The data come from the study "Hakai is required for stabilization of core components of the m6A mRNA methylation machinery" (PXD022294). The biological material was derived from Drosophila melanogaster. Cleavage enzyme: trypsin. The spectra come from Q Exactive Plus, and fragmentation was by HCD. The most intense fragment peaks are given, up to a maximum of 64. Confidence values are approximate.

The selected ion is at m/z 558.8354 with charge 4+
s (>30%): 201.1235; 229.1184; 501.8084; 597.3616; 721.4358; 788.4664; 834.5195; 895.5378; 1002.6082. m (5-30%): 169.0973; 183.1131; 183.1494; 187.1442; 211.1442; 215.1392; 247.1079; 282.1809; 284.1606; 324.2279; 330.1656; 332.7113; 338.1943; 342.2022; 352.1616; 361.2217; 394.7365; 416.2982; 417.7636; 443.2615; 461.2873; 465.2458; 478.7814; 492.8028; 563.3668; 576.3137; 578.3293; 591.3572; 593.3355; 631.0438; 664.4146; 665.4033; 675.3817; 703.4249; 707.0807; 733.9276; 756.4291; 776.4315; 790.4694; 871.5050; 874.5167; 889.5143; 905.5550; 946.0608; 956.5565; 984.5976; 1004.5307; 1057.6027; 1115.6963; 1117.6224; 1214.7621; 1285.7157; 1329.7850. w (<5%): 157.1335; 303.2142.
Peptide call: IDLTPILHDVLPALGTFLRK
Posterior probability: 0.99
Theoretical neutral mass: 2231.3042 Da
Mass error: +3.7 ppm
Intensity explained: 84%
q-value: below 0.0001
Protein's organism: Drosophila melanogaster
Measured neutral mass: 2231.312 Da
Assignments:
ion	m/z
y(6)+	721.4358
y(9)+	1002.6082
b(2)+	229.1184
a(2)+	201.1235
y(9)++	501.8084
y(16)+++	597.3616
y(16)++	895.5378
y(7)+	834.5195
y(13)++	733.9276
b(10)+	1117.6224
y(8)+	905.5550
y(17)+++	631.0438
y(4)+	563.3668
y(14)++	790.4694
internal PA	169.0973
y(5)+	664.4146
b(18)-H2O++	956.5565
internal PILHDV	675.3817
internal LT	215.1392
y(7)++	417.7636
internal LT-CO	187.1442
internal DLT	330.1656
internal PI	211.1442
y(6)++	361.2217
internal LHDV	465.2458
internal PILHD	576.3137
y(9)-H2O++	492.8028
internal PI-CO	183.1494
y(12)+	1329.7850
internal LPA	282.1809
y(10)+	1115.6963
b(3)+	342.2022
y(3)+	416.2982
y(9)-H2O+	984.5976
y(19)+++	707.0807
y(12)++	665.4033
y(17)++	946.0608
internal PILH	461.2873
y(6)-H2O+	703.4249
internal PIL	324.2279
internal HDV	352.1616
b(8)-H2O++	443.2615
y(11)+	1214.7621
y(5)++	332.7113
y(2)+	303.2142